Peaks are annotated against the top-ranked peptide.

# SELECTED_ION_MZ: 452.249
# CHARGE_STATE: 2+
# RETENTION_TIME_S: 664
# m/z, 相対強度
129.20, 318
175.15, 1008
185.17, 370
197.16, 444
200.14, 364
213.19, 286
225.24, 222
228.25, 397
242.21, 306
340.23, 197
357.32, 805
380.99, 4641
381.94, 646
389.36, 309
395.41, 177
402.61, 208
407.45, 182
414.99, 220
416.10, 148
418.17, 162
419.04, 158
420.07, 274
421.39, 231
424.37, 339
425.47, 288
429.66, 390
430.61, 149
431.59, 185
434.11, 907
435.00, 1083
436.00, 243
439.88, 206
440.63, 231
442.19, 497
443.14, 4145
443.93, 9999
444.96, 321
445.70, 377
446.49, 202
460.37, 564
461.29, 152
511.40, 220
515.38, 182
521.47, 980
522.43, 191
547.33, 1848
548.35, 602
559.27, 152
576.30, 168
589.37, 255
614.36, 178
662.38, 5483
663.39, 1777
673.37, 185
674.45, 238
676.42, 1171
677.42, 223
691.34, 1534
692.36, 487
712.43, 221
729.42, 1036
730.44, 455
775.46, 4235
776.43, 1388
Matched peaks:
- 175.15: y1 +R
- 389.36: y3 +VD
- 460.37: y4 +A
- 547.33: y5 +S
- 662.38: y6 +D
- 775.46: y7 +I
- 242.21: b2 +KI
- 357.32: b3 +D
- 515.38: b5 +SA
- 614.36: b6 +V
- 729.42: b7 +D
- 225.24: b2-NH3
- 712.43: b7-NH3
- 443.14: precursor-H2O^2
- 461.29: y4 M+1
- 548.35: y5 M+1
- 663.39: y6 M+1
- 730.44: b7 M+1
- 776.43: y7 M+1
Top hit: KIDSAVDR
Confidence: 99%
Lower-ranked matches: nothing close
Elemental formula: C37H66N12O14
Backbone bonds with an ion: 7 of 7
Observed mass: 902.483 Da
Residues the ladder does not order: none

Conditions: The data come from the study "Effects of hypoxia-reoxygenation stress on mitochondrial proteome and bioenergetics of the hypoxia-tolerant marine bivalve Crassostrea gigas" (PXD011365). Sample: Magallana gigas. The sample: material: gill mitochondria; extract: phosphoprotein-enriched mitochondrial proteins. Proteins were subjected to digestion with trypsin. Fragmented by CID. Expect fragment mass errors of up to 0.5 m/z.